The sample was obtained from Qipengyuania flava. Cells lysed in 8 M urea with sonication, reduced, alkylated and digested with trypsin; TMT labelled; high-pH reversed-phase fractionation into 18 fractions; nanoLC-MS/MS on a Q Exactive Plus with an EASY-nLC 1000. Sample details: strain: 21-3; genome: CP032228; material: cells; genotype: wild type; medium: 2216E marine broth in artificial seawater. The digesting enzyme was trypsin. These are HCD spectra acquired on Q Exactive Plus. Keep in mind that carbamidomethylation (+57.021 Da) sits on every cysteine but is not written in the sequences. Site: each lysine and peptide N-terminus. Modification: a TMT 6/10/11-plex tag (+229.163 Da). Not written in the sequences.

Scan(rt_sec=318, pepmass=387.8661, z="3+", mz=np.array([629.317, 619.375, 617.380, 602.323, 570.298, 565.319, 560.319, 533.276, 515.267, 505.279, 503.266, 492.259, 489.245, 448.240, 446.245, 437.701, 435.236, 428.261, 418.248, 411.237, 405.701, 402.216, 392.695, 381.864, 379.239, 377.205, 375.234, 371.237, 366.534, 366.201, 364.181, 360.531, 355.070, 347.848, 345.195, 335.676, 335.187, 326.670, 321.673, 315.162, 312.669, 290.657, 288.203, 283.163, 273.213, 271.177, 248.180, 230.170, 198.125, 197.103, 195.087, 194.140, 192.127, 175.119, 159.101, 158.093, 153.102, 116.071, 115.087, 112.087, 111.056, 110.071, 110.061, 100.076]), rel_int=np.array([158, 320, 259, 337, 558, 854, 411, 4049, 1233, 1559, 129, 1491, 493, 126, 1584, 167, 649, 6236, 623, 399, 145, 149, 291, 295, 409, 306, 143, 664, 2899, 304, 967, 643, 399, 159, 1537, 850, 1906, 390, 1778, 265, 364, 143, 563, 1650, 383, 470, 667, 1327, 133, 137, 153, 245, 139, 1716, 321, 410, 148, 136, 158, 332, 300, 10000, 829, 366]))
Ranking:
1. DTSHGM(ox)IR (99%)
Theoretical neutral mass: 1160.5811 Da | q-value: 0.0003 | Neutral mass: 1160.576 Da
Peak annotations:
| m/z | ion |
|---|---|
| 175.119 | y1 +R |
| 288.203 | y2 +I |
| 435.236 | y3 +M(ox) |
| 492.259 | y4 +G |
| 629.317 | y5 +H |
| 315.162 | y5^2 |
| 345.195 | b1 +D |
| 446.245 | b2 +T |
| 533.276 | b3 +S |
| 364.181 | b5^2 +HG |
| 437.701 | b6^2 +M(ox) |
| 158.093 | y1-NH3 |
| 271.177 | y2-NH3 |
| 371.237 | y3-CH4SO |
| 428.261 | y4-CH4SO |
| 565.319 | y5-CH4SO |
| 283.163 | y5-CH4SO^2 |
| 515.267 | b3-H2O |
| 326.670 | b4-H2O^2 |
| 418.248 | a2 |
| 505.279 | a3 |
| 366.534 | precursor-CH4SO^3 |
| 381.864 | precursor-H2O^3 |
| 195.087 | internal-HG |
| 110.071 | Imm-H |
| 112.087 | Imm-R-NH3 |
| 230.170 | intact tag |